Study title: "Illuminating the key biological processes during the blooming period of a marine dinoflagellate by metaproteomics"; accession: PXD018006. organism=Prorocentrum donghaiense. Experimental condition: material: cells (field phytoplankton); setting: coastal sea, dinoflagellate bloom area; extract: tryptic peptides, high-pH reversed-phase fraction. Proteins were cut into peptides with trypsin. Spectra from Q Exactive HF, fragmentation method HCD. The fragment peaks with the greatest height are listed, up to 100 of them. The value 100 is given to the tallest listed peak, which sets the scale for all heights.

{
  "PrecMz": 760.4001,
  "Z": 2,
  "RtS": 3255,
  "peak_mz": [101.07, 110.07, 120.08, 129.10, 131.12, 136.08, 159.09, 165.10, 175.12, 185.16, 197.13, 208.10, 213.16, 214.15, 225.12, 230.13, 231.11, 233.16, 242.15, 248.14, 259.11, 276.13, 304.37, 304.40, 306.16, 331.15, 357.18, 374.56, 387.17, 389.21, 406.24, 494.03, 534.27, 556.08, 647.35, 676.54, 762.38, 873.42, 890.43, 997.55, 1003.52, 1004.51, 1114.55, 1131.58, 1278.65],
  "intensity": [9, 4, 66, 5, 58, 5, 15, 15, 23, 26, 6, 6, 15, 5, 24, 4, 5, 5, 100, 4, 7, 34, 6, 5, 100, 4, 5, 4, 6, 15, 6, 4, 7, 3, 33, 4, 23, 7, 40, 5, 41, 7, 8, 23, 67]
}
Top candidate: IQFQIQDLLDMR [99%]
PTMs: none | Elemental formula: C67H110N18O20S | Precursor error: -0.5 ppm | Explained intensity: 73% | Bonds covered: 9 of 11 | Protein: MIF4G domain-containing protein (PCOR1329_LOCUS36037, A0ABN9T6E7) | Position in protein: 1035-1046 | Residues whose order the peaks leave open: I1-Q2, L9-D10
Assignments:
| m/z | ion |
|---|---|
| 101.07 | imm Q |
| 120.08 | imm F |
| 175.12 | y1 |
| 214.15 | a2 |
| 225.12 | b2-NH3 |
| 242.15 | b2 |
| 248.14 | internal-QF-CO |
| 276.13 | internal-QF |
| 306.16 | y2 |
| 357.18 | internal-IQD |
| 389.21 | b3 |
| 534.27 | y4 |
| 647.35 | y5 |
| 762.38 | y6 |
| 873.42 | y7-NH3 |
| 890.43 | y7 |
| 1003.52 | y8 |
| 1114.55 | y9-NH3 |
| 1131.58 | y9 |
| 1278.65 | y10 |